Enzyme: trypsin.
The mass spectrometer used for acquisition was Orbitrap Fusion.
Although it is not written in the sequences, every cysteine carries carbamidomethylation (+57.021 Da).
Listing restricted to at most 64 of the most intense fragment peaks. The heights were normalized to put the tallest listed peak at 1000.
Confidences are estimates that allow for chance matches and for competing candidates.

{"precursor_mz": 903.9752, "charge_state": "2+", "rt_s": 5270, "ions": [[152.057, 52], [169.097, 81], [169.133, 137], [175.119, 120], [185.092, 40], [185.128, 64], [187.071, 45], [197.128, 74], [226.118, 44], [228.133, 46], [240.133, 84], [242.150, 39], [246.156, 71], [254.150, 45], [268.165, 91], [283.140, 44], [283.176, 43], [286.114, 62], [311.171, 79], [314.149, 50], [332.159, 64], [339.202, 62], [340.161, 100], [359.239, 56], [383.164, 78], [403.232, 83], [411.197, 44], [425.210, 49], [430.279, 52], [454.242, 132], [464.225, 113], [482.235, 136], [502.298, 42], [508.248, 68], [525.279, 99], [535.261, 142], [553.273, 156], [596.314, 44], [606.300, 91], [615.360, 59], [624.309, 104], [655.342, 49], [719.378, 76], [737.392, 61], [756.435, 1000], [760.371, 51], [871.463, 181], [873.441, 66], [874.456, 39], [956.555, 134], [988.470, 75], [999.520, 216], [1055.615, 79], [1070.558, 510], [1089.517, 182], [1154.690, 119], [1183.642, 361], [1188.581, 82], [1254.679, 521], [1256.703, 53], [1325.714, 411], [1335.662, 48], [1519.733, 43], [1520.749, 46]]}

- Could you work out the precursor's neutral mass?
  1805.936 Da, from (m/z − 1.00728) × 2.

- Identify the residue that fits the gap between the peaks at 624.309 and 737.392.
  Gap of 113.083 observed, consistent with residue mass 113.084 for leucine or isoleucine (L/I).

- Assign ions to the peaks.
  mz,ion
175.119,y1
246.156,y2
359.239,y3
430.279,y4
756.435,y7
871.463,y8
999.520,y9
1070.558,y10
1183.642,y11
1254.679,y12
1325.714,y13
286.114,b5
383.164,b6
482.235,b7
553.273,b8
624.309,b9
737.392,b10
464.225,b7-H2O
535.261,b8-H2O
606.300,b9-H2O
719.378,b10-H2O
454.242,a7
525.279,a8
596.314,a9
169.133,int PV-CO
185.128,int AL
197.128,int PV
226.118,int PQ
242.150,int VAA
254.150,int GPV
268.165,int PVA
311.171,int GGPV
339.202,int PVAA

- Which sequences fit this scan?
  GGGGGPVAALAQDPQTALAR
Assignment confidence: 0.99
Next best: none